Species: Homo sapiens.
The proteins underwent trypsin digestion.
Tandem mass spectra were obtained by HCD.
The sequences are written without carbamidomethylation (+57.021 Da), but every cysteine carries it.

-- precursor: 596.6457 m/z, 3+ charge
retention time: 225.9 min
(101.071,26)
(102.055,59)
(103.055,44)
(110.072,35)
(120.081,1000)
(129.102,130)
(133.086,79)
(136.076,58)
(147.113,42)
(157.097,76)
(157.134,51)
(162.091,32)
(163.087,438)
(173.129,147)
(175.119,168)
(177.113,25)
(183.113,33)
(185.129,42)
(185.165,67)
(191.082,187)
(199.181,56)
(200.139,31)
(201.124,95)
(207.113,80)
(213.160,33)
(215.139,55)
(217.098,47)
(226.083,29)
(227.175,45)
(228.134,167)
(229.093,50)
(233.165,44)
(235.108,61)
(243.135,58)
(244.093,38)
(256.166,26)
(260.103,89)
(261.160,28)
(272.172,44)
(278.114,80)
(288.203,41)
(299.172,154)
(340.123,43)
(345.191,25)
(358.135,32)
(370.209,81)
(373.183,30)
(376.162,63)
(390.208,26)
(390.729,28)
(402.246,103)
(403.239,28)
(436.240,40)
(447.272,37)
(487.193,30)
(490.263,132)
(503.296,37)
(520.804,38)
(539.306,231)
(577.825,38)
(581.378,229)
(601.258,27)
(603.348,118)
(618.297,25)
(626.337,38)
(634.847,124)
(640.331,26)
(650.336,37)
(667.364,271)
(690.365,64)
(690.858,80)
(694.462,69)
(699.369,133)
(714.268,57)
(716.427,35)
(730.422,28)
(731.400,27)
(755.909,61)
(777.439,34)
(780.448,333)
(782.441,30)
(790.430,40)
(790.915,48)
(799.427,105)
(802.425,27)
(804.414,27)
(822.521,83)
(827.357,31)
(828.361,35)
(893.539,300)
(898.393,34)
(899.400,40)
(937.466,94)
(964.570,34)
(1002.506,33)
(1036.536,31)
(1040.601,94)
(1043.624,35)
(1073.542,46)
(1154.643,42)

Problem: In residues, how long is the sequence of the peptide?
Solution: Residues: 14.

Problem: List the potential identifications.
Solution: [+43.0058]-FSLENNFLLQHNIR 99%

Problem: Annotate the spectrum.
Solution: imm(F) = 120.081 | a1 = 163.087 | y6 = 780.448 | y7 = 893.539 | y5 = 667.364 | y4 = 539.306 | b1 = 191.082 | y1 = 175.119 | internal NI = 228.134 | internal SL-CO = 173.129 | y11^2 = 699.369 | y10^2 = 634.847 | y13^2 = 799.427 | y3 = 402.246 | internal SL = 201.124 | y8 = 1040.601 | b2-H2O = 260.103 | y11-NH3^2 = 690.858 | b2 = 278.114 | y11-H2O^2 = 690.365 | internal NNF = 376.162 | y12^2 = 755.909 | imm(E) = 102.055 | internal LE = 243.135 | internal LL-CO = 199.181 | internal LE-CO = 215.139 | internal NN = 229.093 | y13-NH3^2 = 790.915 | internal LL = 227.175 | internal FL-CO = 233.165 | internal ENN-H2O = 340.123 | y9 = 1154.643 | y2 = 288.203 | y9^2 = 577.825 | y8^2 = 520.804 | internal EN = 244.093 | y10-NH3^2 = 626.337 | y5-NH3 = 650.336 | y7^2 = 447.272 | imm(H) = 110.072 | internal SL-H2O = 183.113 | internal ENN = 358.135 | internal NI-CO = 200.139 | internal EN-H2O = 226.083 | internal FL = 261.160 | y6^2 = 390.729 | imm(Q) = 101.071

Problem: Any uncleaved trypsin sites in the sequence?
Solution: No, none.

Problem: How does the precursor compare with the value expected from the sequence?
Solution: A theoretical m/z of 596.6444 puts the error at +2.1 ppm.

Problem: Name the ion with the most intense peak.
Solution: At m/z 120.081 the ion is imm(F), which denotes the immonium ion of phenylalanine.